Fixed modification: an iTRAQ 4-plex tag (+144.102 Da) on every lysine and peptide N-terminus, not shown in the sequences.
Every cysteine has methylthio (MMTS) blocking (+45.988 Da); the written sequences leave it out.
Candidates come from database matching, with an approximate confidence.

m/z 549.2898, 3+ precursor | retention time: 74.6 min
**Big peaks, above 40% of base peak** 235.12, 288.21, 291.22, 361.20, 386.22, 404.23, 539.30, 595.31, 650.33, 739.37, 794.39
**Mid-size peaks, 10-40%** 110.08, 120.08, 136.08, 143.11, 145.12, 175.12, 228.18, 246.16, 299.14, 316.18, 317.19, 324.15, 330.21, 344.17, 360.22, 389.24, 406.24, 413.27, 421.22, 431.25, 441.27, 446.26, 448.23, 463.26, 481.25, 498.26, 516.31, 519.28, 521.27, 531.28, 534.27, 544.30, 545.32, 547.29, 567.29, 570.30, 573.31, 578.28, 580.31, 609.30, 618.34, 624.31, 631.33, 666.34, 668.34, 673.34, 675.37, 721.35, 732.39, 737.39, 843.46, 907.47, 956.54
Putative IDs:
1. TASYTALGAAPHWR (0.99)
Chemical formula: C72[13C]3H112N21[15N]O20
Calculated monoisotopic mass: 1644.8494 Da
Mass error: -1.1 ppm
Bonds covered: 11 of 13
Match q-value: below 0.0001
Source protein: dTDP-4-dehydrorhamnose reductase (rfbD, A0A2W1K761)
Precursor neutral mass: 1644.848 Da
Stretches of unproven order: T1-A2, W13-R14
Labelled peaks: 650.33 is b5-H2O, 794.39 is y7, 595.31 is y4, 404.23 is b3, 361.20 is y2, 386.22 is b3-H2O, 739.37 is b6, 567.29 is b4, 668.34 is b5, 721.35 is b6-H2O, 666.34 is y5, 481.25 is y9-NH3++, 578.28 is y4-NH3, 498.26 is y3, 317.19 is b2, 531.28 is y10-H2O++, 136.08 is immonium Y, 737.39 is y6, 344.17 is y2-NH3

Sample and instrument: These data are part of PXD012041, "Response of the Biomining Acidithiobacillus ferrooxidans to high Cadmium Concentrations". The sample was sourced from Acidithiobacillus ferrooxidans ATCC 53993. Sample conditions: strain: ATCC 53993; material: cells; itraq mix: control (114), adapted to 100 mM CdSO4 (115), 60 min shock in 75 mM CdSO4 (116). Protease: trypsin. Measured on TripleTOF 5600.